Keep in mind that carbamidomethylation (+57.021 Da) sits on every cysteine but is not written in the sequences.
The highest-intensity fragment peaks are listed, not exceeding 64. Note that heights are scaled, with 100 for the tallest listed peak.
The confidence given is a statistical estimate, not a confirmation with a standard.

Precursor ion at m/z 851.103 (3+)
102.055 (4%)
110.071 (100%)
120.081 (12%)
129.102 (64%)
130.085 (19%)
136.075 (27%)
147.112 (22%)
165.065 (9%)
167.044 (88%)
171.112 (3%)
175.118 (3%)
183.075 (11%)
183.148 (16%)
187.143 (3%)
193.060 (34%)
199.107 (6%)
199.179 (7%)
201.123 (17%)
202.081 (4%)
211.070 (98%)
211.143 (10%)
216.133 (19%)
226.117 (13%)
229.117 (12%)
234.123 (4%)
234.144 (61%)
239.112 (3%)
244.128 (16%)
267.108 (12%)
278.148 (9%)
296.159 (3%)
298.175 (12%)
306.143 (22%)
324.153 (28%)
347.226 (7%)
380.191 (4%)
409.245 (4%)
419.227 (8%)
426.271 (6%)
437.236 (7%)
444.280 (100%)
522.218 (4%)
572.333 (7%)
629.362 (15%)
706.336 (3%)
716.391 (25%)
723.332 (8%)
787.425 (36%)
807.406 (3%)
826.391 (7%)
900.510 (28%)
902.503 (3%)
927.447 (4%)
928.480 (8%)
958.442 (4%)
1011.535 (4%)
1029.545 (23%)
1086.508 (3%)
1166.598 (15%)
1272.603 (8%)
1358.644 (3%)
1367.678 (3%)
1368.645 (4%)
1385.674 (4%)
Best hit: no peptide assigned

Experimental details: The enzyme used for digestion was trypsin. Instrument: Q Exactive, HCD.